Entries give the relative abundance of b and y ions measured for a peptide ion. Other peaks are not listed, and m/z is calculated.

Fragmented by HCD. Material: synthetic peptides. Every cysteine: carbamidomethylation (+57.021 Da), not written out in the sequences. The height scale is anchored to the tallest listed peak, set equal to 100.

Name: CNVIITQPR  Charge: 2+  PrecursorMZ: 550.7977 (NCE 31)
Mz=727.446 I=100 ion=y6
Mz=614.362 I=96 ion=y5
Mz=275.081 I=78 ion=b2
Mz=374.149 I=54 ion=b3
Mz=501.278 I=44 ion=y4
Mz=826.515 I=37 ion=y7
Mz=272.172 I=18 ion=y2
Mz=175.119 I=18 ion=y1
Mz=487.233 I=12 ion=b4
Mz=400.230 I=8 ion=y3
Mz=940.557 I=5 ion=y8
Mz=600.317 I=2 ion=b5
Mz=829.424 I=2 ion=b7
Mz=701.365 I=1 ion=b6
Mz=364.227 I=1 ion=y6^2
Mz=413.761 I=1 ion=y7^2

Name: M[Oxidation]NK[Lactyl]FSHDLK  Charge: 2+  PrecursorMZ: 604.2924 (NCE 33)
Mz=260.197 I=100 ion=y2
Mz=746.383 I=94 ion=y6
Mz=599.315 I=68 ion=y5
Mz=147.113 I=58 ion=y1
Mz=946.499 I=56 ion=y7
Mz=462.202 I=55 ion=b3
Mz=948.388 I=41 ion=b7
Mz=512.283 I=31 ion=y4
Mz=375.224 I=30 ion=y3
Mz=262.086 I=25 ion=b2
Mz=1060.542 I=23 ion=y8
Mz=474.698 I=20 ion=b7^2
Mz=530.775 I=11 ion=y8^2
Mz=473.753 I=11 ion=y7^2
Mz=609.270 I=6 ion=b4
Mz=833.361 I=5 ion=b6
Mz=1061.472 I=3 ion=b8
Mz=696.302 I=3 ion=b5
Mz=417.184 I=2 ion=b6^2

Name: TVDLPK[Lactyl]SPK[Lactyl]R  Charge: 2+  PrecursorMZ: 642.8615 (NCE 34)
Mz=856.489 I=100 ion=y6
Mz=316.150 I=48 ion=b3
Mz=428.748 I=40 ion=y6^2
Mz=1084.600 I=38 ion=y8
Mz=201.123 I=26 ion=b2
Mz=969.573 I=13 ion=y7
Mz=559.320 I=12 ion=y4
Mz=175.119 I=8 ion=y1
Mz=759.436 I=8 ion=y5
Mz=472.288 I=7 ion=y3
Mz=485.290 I=3 ion=y7^2

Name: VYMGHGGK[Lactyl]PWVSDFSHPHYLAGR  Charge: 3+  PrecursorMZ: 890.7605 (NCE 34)
Mz=813.437 I=100 ion=y7
Mz=884.931 I=33 ion=y15^2
Mz=902.419 I=32 ion=b8
Mz=1386.655 I=27 ion=y12
Mz=579.325 I=17 ion=y5
Mz=175.119 I=13 ion=y1
Mz=263.139 I=13 ion=b2
Mz=950.495 I=11 ion=y8
Mz=716.384 I=10 ion=y6
Mz=1184.596 I=10 ion=y10
Mz=1037.528 I=9 ion=y9
Mz=1042.011 I=9 ion=y18^2
Mz=407.222 I=8 ion=y7^2
Mz=693.831 I=8 ion=y12^2
Mz=1485.723 I=7 ion=y13
Mz=1768.855 I=7 ion=y15
Mz=303.178 I=7 ion=y3
Mz=1486.678 I=6 ion=b13
Mz=1299.623 I=6 ion=y11
Mz=416.262 I=6 ion=y4
Mz=645.281 I=6 ion=b6
Mz=743.365 I=6 ion=y13^2
Mz=592.802 I=5 ion=y10^2
Mz=1284.619 I=5 ion=b11
Mz=588.260 I=5 ion=b5
Mz=702.303 I=5 ion=b7
Mz=358.696 I=4 ion=y6^2
Mz=232.140 I=4 ion=y2
Mz=1139.051 I=4 ion=y20^2
Mz=475.751 I=4 ion=y8^2
Mz=1720.779 I=4 ion=b15
Mz=836.405 I=2 ion=y14^2
Mz=519.267 I=2 ion=y9^2

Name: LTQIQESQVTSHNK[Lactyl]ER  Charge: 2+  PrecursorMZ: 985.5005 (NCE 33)
Mz=1257.618 I=100 ion=y10
Mz=943.459 I=97 ion=y7
Mz=1386.661 I=92 ion=y11
Mz=1514.719 I=90 ion=y12
Mz=343.198 I=83 ion=b3
Mz=1042.528 I=59 ion=y8
Mz=842.411 I=48 ion=y6
Mz=618.321 I=37 ion=y4
Mz=1170.586 I=35 ion=y9
Mz=755.379 I=31 ion=y5
Mz=175.119 I=30 ion=y1
Mz=1627.803 I=24 ion=y13
Mz=504.278 I=18 ion=y3
Mz=456.282 I=18 ion=b4
Mz=814.405 I=14 ion=y13^2
Mz=878.435 I=11 ion=y14^2
Mz=757.863 I=10 ion=y12^2
Mz=304.162 I=10 ion=y2
Mz=713.383 I=9 ion=b6
Mz=693.834 I=9 ion=y11^2
Mz=928.958 I=7 ion=y15^2
Mz=215.139 I=7 ion=b2
Mz=584.340 I=5 ion=b5

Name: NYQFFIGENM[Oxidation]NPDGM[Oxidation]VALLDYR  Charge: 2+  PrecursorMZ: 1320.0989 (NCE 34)
Mz=338.182 I=100 ion=y2
Mz=406.172 I=59 ion=b3
Mz=175.119 I=22 ion=y1
Mz=453.209 I=19 ion=y3
Mz=566.293 I=18 ion=y4
Mz=553.241 I=17 ion=b4
Mz=278.114 I=17 ion=b2
Mz=750.414 I=16 ion=y6
Mz=1265.620 I=13 ion=y11
Mz=700.309 I=11 ion=b5
Mz=849.483 I=11 ion=y7
Mz=1053.540 I=8 ion=y9